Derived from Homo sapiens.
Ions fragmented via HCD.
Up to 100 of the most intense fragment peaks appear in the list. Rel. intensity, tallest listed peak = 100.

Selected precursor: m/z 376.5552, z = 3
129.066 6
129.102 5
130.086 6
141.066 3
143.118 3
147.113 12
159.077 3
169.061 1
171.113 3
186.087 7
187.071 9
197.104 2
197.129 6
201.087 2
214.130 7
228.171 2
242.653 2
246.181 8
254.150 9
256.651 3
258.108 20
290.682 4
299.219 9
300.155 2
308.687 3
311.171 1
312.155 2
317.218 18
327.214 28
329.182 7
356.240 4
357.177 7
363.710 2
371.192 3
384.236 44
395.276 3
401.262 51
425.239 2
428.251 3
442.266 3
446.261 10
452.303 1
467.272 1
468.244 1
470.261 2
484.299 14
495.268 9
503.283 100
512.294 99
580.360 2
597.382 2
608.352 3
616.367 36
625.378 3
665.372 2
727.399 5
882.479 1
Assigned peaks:
  147.113 y1
  246.181 y2
  317.218 y3
  446.261 y4
  503.283 y5
  616.367 y6
  308.687 y6^2
  214.130 b2
  327.214 b3
  384.236 b4
  512.294 b5
  256.651 b5^2
  625.378 b6
  882.479 b9
  129.102 y1-18
  130.086 y1-17
  228.171 y2-18
  428.251 y4-18
  727.399 y7-17
  363.710 y7-18^2
  197.104 b2-17
  495.268 b5-17
  608.352 b6-17
  665.372 b7-17
  299.219 a3
  356.240 a4
  484.299 a5
  597.382 a6
  143.118 int GL-28
  159.077 int GE-28
  169.061 int GE-18
  171.113 int GL
  186.087 int GQ
  187.071 int GE
  201.087 int EA
  258.108 int GEA
  300.155 int LGE
  357.177 int GEAV
  371.192 int LGEA
Ranked matches:
1) RGLGQLGEAVK 99%
Modifications: none
Theoretical neutral mass: 1126.6459 Da
Bonds covered: 9 of 10
Protein's organism: Homo sapiens
Precursor neutral mass: 1126.644 Da
Order not shown by the fragments: R1-G2